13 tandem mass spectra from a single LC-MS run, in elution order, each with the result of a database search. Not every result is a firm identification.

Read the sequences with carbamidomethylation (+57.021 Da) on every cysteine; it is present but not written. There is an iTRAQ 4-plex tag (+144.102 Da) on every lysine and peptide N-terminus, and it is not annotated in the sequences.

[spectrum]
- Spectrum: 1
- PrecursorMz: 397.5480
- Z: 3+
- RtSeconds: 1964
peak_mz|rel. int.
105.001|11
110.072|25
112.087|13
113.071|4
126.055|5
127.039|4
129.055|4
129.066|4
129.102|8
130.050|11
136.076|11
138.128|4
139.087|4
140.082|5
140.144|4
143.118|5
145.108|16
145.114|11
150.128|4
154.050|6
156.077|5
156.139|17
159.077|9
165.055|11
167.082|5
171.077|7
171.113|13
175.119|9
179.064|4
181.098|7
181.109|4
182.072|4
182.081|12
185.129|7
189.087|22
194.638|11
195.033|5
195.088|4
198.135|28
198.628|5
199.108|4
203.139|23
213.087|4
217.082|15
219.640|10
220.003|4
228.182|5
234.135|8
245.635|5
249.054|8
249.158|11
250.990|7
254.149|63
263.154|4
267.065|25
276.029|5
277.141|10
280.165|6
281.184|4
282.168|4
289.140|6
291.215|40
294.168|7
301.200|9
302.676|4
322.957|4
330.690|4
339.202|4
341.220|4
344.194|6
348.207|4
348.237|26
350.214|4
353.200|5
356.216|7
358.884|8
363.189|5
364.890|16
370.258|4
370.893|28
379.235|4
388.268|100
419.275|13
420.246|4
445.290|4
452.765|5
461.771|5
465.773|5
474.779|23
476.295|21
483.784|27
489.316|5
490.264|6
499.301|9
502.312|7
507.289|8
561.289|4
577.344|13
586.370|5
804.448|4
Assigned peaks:
110.072  immonium H
112.087  immonium R-NH3
194.638  y2++
219.640  b2++
254.149  b3-H3PO4++
282.168  b1
291.215  y1
302.676  b4-H3PO4++
353.200  b5-H3PO4++
364.890  p-H3PO4+++
370.258  y2-H2O
388.268  y2
489.316  y3
507.289  b3-H3PO4
586.370  y4
Top hit: HRS[+79.9663]PTPK
Match confidence: 99%
From protein: Serine/arginine repetitive matrix protein 2 (Srrm2, Q8BTI8) | Neutral mass: 1189.622 Da

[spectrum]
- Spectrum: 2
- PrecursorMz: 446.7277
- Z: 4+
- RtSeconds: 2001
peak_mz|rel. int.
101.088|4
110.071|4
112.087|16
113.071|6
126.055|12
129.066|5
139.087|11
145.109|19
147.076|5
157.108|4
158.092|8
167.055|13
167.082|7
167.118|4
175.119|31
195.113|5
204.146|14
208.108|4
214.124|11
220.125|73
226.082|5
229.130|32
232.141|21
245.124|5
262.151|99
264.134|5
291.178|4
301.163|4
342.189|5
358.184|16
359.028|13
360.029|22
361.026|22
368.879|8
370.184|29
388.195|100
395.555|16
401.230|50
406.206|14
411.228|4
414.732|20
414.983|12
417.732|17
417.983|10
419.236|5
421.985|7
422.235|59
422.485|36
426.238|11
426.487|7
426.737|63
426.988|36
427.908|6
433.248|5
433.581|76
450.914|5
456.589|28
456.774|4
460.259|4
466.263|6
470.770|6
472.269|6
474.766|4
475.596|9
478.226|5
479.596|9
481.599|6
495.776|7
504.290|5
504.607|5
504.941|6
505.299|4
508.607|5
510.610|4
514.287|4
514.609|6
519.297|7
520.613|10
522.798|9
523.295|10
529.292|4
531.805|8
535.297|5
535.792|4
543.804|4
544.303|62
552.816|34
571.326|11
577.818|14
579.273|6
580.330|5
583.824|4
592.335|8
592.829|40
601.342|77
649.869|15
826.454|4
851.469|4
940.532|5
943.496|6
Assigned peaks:
112.087  immonium R-NH3
145.109  cleaved tag
157.108  y1-H2O
158.092  y1-NH3
167.118  internal-PP-CO
175.119  y1
195.113  internal-PP
204.146  a1
232.141  b1
245.124  y2-NH3
262.151  y2
291.178  a2
301.163  b2-H2O
368.879  y8+++
388.195  b3-H3PO4
401.230  y9+++
422.235  p-H3PO4++++
422.485  p-H3PO4++++ M+1
426.238  y6++
433.581  y10+++
478.226  y4
495.776  y7-NH3++
504.290  y7++
544.303  y8-NH3++
552.816  y8++
579.273  y5
592.335  y9-H2O++
592.829  y9-NH3++
601.342  y9++
649.869  y10++
851.469  y6
Top hit: SSS[+79.9663]PPPRKTSESR
Match confidence: 65%
Alternative assignments: SS[+79.9663]SPPPRKTSESR (35%)
The fragments leave the site open.
From protein: Thyroid hormone receptor-associated protein 3 (Thrap3, Q569Z6) | Neutral mass: 1782.882 Da

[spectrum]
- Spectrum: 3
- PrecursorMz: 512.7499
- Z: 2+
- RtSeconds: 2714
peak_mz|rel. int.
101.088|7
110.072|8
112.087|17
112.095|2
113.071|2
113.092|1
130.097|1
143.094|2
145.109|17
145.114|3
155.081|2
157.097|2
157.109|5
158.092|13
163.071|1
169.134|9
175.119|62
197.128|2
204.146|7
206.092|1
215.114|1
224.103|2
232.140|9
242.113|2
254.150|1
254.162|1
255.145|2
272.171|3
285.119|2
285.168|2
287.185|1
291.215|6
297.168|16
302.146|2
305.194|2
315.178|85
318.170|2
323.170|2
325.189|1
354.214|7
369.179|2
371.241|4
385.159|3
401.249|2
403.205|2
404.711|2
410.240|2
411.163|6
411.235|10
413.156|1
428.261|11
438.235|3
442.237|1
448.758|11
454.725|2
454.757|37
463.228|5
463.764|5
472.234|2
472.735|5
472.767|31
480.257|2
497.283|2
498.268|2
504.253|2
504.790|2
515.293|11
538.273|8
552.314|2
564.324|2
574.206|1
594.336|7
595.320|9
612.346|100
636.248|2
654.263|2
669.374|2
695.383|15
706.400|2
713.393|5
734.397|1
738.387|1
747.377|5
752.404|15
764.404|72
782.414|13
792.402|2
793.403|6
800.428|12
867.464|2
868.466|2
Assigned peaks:
112.087  immonium R-NH3
113.092  immonium R-NH3 M+1
145.109  cleaved tag
155.081  internal-GP
157.109  y1-H2O
158.092  y1-NH3
169.134  internal-PV-CO
175.119  y1
197.128  internal-PV
204.146  a1
224.103  internal-PSG-H2O
232.140  b1
242.113  internal-PSG
254.150  internal-GPV
315.178  b2-H3PO4
354.214  y3-NH3
371.241  y3
385.159  a2
411.235  y4-NH3
413.156  b2
428.261  y4
438.235  internal-PSGPV
463.764  p-H3PO4++
497.283  y5-H2O
498.268  y5-NH3
515.293  y5
594.336  y6-H2O
595.320  y6-NH3
612.346  y6
636.248  b5-H2O
654.263  b5
695.383  y7-H3PO4
752.404  b7-H3PO4
Top hit: ST[+79.9663]PSGPVR
Match confidence: 95%
Neutral mass: 1023.485 Da

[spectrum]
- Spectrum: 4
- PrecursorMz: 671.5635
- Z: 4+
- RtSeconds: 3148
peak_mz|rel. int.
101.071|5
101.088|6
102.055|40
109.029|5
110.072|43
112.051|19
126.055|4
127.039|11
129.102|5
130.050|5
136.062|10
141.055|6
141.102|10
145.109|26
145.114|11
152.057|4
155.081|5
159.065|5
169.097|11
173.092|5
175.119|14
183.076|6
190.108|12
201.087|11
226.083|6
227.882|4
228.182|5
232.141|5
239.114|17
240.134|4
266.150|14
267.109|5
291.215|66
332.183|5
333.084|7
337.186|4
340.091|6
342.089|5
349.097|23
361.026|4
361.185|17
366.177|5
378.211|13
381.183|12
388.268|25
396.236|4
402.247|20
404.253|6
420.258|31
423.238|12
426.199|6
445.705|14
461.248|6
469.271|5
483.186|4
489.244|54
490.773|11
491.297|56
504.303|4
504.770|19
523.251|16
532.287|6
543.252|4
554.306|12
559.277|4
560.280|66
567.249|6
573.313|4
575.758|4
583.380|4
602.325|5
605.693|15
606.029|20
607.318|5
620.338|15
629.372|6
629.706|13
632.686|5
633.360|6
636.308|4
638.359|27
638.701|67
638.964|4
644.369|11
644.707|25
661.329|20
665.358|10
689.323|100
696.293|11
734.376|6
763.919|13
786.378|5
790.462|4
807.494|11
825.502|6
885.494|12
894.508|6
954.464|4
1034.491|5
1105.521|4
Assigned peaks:
101.071  immonium Q
102.055  immonium E
110.072  immonium H
145.109  cleaved tag
232.141  b1
240.134  internal-PAA
266.150  internal-PPA
291.215  y1
337.186  internal-PPAA
361.185  b2
402.247  y2-H2O
420.258  y2
426.199  internal-QAEP
461.248  a3
483.186  internal-DTHE
489.244  b3
491.297  y3
523.251  internal-PPAAAD
532.287  a4
543.252  b4-NH3
560.280  b4
602.325  y4-H2O
620.338  y4
661.329  a5
689.323  b5
734.376  y5
786.378  b6
954.464  b8
1034.491  y8
1105.521  y9
Top hit: SEQAEPPAAADTHEAGDQNEAEK
Match confidence: 99%
Neutral mass: 2682.225 Da

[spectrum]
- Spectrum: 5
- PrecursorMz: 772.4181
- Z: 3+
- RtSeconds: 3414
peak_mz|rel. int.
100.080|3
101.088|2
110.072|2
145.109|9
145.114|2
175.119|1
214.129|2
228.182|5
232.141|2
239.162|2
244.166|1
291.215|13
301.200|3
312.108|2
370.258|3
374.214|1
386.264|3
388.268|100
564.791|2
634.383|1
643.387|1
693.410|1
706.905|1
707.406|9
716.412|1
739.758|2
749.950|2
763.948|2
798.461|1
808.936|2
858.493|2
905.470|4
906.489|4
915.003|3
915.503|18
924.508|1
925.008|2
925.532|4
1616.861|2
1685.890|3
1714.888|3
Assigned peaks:
145.109  cleaved tag
291.215  y1
312.108  b1
370.258  y2-H2O
388.268  y2
707.406  b9-H3PO4++
739.758  p-H3PO4+++
763.948  b10-H3PO4++
915.503  y7-H2O
925.532  b6-H3PO4
Top hit: S[+79.9663]PVKQDKSEISTDPK
Match confidence: 85%
Alternative assignments: something else (15%)
From protein: Serine/arginine repetitive matrix protein 2 (Srrm2, Q8BTI8) | Neutral mass: 2314.232 Da

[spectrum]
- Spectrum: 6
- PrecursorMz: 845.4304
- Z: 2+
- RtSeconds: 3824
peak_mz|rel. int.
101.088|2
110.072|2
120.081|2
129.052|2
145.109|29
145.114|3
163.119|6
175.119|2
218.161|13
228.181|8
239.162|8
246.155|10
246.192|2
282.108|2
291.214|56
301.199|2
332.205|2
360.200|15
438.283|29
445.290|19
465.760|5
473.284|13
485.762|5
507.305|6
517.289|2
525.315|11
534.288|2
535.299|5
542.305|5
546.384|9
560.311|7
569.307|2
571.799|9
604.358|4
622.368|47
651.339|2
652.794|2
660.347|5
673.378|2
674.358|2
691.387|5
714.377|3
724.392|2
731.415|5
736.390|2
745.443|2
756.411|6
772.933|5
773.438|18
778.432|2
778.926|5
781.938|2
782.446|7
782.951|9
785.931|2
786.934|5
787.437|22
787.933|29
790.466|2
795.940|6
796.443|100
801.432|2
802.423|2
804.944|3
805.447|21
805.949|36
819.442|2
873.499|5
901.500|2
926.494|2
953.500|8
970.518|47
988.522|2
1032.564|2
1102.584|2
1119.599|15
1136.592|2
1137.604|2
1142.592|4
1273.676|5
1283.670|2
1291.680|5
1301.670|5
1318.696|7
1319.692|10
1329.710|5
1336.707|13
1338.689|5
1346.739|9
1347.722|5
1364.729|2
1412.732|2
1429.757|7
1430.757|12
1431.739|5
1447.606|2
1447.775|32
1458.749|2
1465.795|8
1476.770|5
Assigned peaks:
120.081  immonium F
145.109  cleaved tag
218.161  a1
246.155  b1
291.214  y1
332.205  a2
360.200  b2
438.283  y2
445.290  a3
473.284  b3
485.762  b8-H3PO4++
507.305  y3-H2O
525.315  y3
534.288  b9-H3PO4++
542.305  b4-H2O
560.311  b4
604.358  y4-H2O
622.368  y4
651.339  b11-H3PO4++
691.387  y5-H3PO4
745.443  a6
756.411  b6-NH3
773.438  b6
796.443  p-H3PO4++
819.442  y6-H3PO4
873.499  a7
901.500  b7
970.518  b8-H3PO4
1032.564  y8-H3PO4
1119.599  y9-H3PO4
1301.670  b11-H3PO4
1346.739  y11-H3PO4
Top hit: TNLSGRQS[+79.9663]PSFK
Match confidence: 99%
From protein: Serine/threonine-protein phosphatase 4 regulatory subunit 3A (Ppp4r3a, Q6P2K6) | Neutral mass: 1688.846 Da

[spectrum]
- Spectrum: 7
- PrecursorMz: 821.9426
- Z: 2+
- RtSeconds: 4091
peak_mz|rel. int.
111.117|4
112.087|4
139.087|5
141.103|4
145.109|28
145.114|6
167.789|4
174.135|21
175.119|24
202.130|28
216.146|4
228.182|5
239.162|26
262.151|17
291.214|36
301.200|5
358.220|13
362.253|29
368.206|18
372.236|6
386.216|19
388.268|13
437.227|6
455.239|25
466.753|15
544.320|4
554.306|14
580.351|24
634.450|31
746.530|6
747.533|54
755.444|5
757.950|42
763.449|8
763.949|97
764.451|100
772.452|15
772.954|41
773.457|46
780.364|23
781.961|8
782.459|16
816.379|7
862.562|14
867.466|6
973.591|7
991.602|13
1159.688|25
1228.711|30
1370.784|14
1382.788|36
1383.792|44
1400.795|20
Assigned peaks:
145.109  cleaved tag
174.135  a1
202.130  b1
291.214  y1
358.220  a3
362.253  y2
368.206  b3-H2O
386.216  b3
455.239  b4-H3PO4
554.306  b5-H3PO4
580.351  y8-H3PO4++
634.450  y3
747.533  y4
772.954  p-H3PO4++
773.457  p-H3PO4++ M+1
862.562  y5
973.591  y6-H2O
991.602  y6
1159.688  y8-H3PO4
Top hit: GPSS[+79.9663]VEDIKAK
Match confidence: 98%
From protein: Nucleophosmin (Npm1, Q61937) | Neutral mass: 1641.871 Da

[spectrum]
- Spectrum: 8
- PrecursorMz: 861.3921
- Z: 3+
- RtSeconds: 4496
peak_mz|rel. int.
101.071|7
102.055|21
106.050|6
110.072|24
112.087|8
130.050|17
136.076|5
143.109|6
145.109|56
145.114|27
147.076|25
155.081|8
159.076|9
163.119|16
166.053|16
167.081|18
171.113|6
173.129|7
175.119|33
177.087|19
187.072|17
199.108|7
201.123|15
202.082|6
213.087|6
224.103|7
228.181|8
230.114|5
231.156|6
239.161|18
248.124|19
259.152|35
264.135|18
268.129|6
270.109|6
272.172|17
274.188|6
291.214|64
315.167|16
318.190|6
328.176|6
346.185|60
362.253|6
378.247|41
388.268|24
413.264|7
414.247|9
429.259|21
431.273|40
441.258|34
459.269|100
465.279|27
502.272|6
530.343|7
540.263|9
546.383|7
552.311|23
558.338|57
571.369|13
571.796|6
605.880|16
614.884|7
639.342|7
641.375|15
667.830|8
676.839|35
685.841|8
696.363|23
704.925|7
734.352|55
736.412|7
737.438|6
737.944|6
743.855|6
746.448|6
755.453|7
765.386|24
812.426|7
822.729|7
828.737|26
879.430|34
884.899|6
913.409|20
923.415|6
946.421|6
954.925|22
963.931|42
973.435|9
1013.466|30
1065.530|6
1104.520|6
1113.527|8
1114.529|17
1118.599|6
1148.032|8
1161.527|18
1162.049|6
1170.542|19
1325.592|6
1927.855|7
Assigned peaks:
102.055  immonium E
112.087  immonium R-NH3
145.109  cleaved tag
159.076  internal-TG
173.129  internal-SL-CO
187.072  internal-GE
201.123  internal-SL
231.156  a1
259.152  b1
274.188  y1-NH3
291.214  y1
315.167  internal-VTGG
318.190  a2
328.176  b2-H2O
346.185  b2
378.247  y2
431.273  a3
441.258  b3-H2O
459.269  b3
465.279  y3
530.343  a4
552.311  y4
558.338  b4
639.342  y5
641.375  b5-H2O
676.839  y12-H3PO4++
696.363  y6
734.352  y13-H3PO4++
765.386  y7-H3PO4
828.737  p-H3PO4+++
879.430  y8-H3PO4
884.899  y16-H3PO4++
913.409  y17-H3PO4++
963.931  y18-H3PO4++
1013.466  y19-H3PO4++
1065.530  y10-H3PO4
1113.527  y21-H3PO4++
Top hit: NSLVTGGEDDRMSVNS[+79.9663]GSSSSK
Match confidence: 98%
From protein: Cohesin subunit SA-1 (Stag1, Q9D3E6) | Neutral mass: 2581.154 Da

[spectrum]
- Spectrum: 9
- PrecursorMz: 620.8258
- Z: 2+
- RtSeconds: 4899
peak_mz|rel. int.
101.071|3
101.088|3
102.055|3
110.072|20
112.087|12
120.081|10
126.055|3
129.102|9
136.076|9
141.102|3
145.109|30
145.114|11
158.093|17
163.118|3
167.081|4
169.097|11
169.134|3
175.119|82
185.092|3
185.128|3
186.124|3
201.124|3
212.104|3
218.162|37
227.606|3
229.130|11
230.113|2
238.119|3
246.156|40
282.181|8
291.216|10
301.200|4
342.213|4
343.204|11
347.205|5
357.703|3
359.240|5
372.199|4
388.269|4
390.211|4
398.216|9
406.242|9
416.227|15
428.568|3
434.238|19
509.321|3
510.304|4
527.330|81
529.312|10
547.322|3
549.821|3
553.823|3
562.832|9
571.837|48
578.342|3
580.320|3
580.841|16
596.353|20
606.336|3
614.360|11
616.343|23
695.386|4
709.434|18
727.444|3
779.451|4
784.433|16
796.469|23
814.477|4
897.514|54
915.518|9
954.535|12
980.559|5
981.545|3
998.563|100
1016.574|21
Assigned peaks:
112.087  immonium R-NH3
141.102  internal-PA-CO
145.109  cleaved tag
158.093  y1-NH3
169.097  internal-PA
175.119  y1
185.128  internal-AL
201.124  internal-SI
218.162  a1
229.130  y2-NH3
246.156  b1
282.181  internal-PAL
342.213  y3-NH3
347.205  b2
359.240  y3
406.242  a3
416.227  b3-H2O
434.238  b3
510.304  y5-NH3
527.330  y5
529.312  b4-H2O
547.322  b4
571.837  p-H3PO4++
596.353  y6-H3PO4
616.343  b5-H3PO4
709.434  y7-H3PO4
784.433  b7-H3PO4
796.469  y8-H3PO4
897.514  b8-H3PO4
Top hit: TTSIS[+79.9663]PALAR
Match confidence: 99%
From protein: Traf2 and NCK-interacting protein kinase (Tnik, P83510) | Neutral mass: 1239.637 Da

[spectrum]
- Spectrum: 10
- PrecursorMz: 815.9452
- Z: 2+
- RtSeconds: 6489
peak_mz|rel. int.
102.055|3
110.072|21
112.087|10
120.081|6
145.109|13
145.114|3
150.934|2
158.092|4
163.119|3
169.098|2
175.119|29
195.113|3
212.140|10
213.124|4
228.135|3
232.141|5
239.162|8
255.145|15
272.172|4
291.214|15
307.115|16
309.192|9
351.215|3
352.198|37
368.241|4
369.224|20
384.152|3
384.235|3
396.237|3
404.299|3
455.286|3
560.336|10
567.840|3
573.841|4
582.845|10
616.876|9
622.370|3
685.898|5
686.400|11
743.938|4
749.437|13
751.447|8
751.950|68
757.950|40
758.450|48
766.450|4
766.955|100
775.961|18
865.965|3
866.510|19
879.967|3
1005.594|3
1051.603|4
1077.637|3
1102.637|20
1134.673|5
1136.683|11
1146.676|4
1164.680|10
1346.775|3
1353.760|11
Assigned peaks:
112.087  immonium R-NH3
145.109  cleaved tag
158.092  y1-NH3
175.119  y1
195.113  internal-PP
232.141  b1
255.145  y2-NH3
272.172  y2
351.215  y3-H2O
352.198  y3-NH3
369.224  y3
560.336  y10++
582.845  b10-H3PO4++
616.876  y11++
751.447  y7-H2O
766.955  p-H3PO4++
866.510  y8
1005.594  y9-NH3
1051.603  b9-H3PO4
1102.637  y10-NH3
1164.680  b10-H3PO4
Top hit: SS[+79.9663]LPRPSSILPPR
Match confidence: 90%
Alternative assignments: S[+79.9663]SLPRPSSILPPR (10%)
The fragments leave the site open.
From protein: Microtubule-associated protein 2 (Map2, P20357) | Neutral mass: 1629.876 Da

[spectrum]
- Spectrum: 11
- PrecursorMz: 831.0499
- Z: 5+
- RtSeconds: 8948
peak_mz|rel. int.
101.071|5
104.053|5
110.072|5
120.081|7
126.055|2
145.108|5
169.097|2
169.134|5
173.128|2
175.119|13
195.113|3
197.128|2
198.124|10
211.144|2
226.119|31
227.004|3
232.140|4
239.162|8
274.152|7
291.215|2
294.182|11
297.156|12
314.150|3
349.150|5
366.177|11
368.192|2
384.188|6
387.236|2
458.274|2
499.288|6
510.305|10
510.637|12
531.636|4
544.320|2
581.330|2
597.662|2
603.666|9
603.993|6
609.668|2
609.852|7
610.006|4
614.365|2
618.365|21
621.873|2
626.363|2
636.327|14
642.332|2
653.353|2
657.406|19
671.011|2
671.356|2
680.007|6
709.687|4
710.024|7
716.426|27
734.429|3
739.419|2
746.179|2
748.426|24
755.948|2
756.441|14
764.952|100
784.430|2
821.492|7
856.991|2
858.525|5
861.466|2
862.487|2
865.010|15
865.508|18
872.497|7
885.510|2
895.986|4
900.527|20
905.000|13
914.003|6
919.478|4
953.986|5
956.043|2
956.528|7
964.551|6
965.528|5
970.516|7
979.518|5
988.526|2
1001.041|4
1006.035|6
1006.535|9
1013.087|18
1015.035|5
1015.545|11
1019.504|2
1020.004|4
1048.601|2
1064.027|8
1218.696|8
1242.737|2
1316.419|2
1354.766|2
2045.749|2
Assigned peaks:
101.071  immonium Q
104.053  immonium M
120.081  immonium F
145.108  cleaved tag
169.097  internal-AP
169.134  internal-PV-CO
175.119  y1
195.113  internal-PP
197.128  internal-PV
198.124  internal-PQ-CO
211.144  internal-LP
226.119  internal-PQ
274.152  b1
294.182  internal-PPV
297.156  internal-APQ
368.192  internal-APQA
384.188  internal-PQAS
387.236  b2
458.274  b3
510.305  y13+++
510.637  y13+++ M+1
544.320  y4
609.852  y10-NH3++
618.365  y10++
621.873  b9++
642.332  b15+++
657.406  y5
709.687  b17+++
710.024  b17+++ M+1
716.426  y12++
748.426  b12-H3PO4++
755.948  y13-H2O++
756.441  y13-NH3++
764.952  y13++
821.492  y14++
858.525  b6
865.010  y15++
865.508  y15++ M+1
885.510  y7
900.527  y16++
914.003  b15-H3PO4++
919.478  b14++
953.986  b15-H2O++
956.043  y17-NH3++
964.551  y17++
979.518  b16-H3PO4++
1013.087  y18++
1015.035  b17-H3PO4++
1015.545  b17-H3PO4++ M+1
1019.504  b16-H2O++
1020.004  b16-NH3++
1048.601  y19++
1064.027  b17++
1218.696  y10-NH3
1242.737  b9
Top hit: ELAGAKVERPSS[+79.9663]PFSMAPQASLPPVPPRLDLLQQR
Match confidence: 80%
Alternative assignments: ELAGAKVERPS[+79.9663]SPFSMAPQASLPPVPPRLDLLQQR (15%)
The fragments leave the site open.
From protein: E3 ubiquitin-protein ligase CBL (Cbl, P22682) | Neutral mass: 4150.213 Da

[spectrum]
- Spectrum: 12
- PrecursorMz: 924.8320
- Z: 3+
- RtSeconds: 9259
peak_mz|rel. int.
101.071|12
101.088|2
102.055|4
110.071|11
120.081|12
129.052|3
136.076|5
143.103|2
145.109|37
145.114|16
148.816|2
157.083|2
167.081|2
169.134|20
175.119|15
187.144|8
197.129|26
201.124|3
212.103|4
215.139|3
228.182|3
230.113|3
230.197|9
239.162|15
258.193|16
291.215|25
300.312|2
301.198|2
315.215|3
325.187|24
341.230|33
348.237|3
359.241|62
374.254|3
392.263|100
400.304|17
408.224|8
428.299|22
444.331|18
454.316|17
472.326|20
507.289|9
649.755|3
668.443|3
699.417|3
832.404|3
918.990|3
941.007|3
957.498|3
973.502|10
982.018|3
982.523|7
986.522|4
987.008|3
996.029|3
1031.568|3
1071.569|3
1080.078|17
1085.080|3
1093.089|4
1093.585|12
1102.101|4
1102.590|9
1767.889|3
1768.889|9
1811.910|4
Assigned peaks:
101.071  immonium Q
102.055  immonium E
120.081  immonium F
145.109  cleaved tag
169.134  internal-PV-CO
187.144  internal-TI-CO
197.129  internal-PV
201.124  internal-SL
215.139  internal-TI
230.197  a1
258.193  b1
291.215  y1
325.187  internal-PVQ
341.230  b2-H2O
359.241  b2
374.254  y2-H2O
392.263  y2
444.331  a3
454.316  b3-H2O
472.326  b3
507.289  y3
668.443  b5
1102.101  y18-H3PO4++
Top hit: ITIPVQT[+79.9663]FSNLQIRETSLDTK
Match confidence: 50%
Alternative assignments: ITIPVQTFS[+79.9663]NLQIRETSLDTK (20%); ITIPVQTFSNLQIRETS[+79.9663]LDTK (10%); ITIPVQTFSNLQIRET[+79.9663]SLDTK (5%)
The fragments leave the site open.
From protein: Glial fibrillary acidic protein (Gfap, P03995) | Neutral mass: 2771.474 Da

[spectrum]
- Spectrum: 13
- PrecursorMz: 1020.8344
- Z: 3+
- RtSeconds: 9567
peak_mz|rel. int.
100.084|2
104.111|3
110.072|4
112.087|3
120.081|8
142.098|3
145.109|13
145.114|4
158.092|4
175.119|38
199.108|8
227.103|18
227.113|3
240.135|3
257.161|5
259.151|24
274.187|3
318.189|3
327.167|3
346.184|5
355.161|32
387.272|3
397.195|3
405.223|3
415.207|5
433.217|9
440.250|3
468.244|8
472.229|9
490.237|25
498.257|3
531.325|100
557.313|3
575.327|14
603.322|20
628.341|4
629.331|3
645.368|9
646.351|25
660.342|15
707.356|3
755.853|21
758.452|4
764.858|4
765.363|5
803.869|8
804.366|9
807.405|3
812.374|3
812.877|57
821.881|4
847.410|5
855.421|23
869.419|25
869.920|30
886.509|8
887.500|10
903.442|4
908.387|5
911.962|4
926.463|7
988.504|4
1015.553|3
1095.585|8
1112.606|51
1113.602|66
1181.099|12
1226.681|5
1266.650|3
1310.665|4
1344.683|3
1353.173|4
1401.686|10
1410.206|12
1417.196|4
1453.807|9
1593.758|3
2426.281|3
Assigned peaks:
112.087  immonium R-NH3
120.081  immonium F
145.109  cleaved tag
158.092  y1-NH3
175.119  y1
199.108  internal-PE-CO
227.103  internal-PE
257.161  y2-NH3
259.151  b1
274.187  y2
318.189  a2
346.184  b2
355.161  internal-PEQ
387.272  y3
405.223  a3
415.207  b3-H2O
433.217  b3
468.244  internal-IPEQ
472.229  b4-H2O
490.237  b4
531.325  y5
575.327  a5
603.322  b5
628.341  y6-NH3
645.368  y6
660.342  b6
755.853  b13-H3PO4++
758.452  y7
807.405  b7
812.877  b14-H3PO4++
869.419  b15-H3PO4++
869.920  b15-H3PO4++ M+1
886.509  y8
1015.553  y9
1095.585  y10-NH3
1112.606  y10
1113.602  y10 M+1
1401.686  y25++
Top hit: NSSGLGFS[+79.9663]FSREDNLIPEQINGSIVR
Match confidence: 75%
Alternative assignments: NSSGLGFSFS[+79.9663]REDNLIPEQINGSIVR (20%)
The fragments leave the site open.
From protein: Tyrosine-protein phosphatase non-receptor type 13 (Ptpn13, Q64512) | Neutral mass: 3059.481 Da

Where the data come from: The sample material stems from Mus musculus. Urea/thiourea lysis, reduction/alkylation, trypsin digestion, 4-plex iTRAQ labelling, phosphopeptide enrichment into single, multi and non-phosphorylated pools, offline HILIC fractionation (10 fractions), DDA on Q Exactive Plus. Sample conditions: material: primary astrocytes; extract: singly phosphorylated peptides; fraction: 2. Proteins were cut into peptides with trypsin.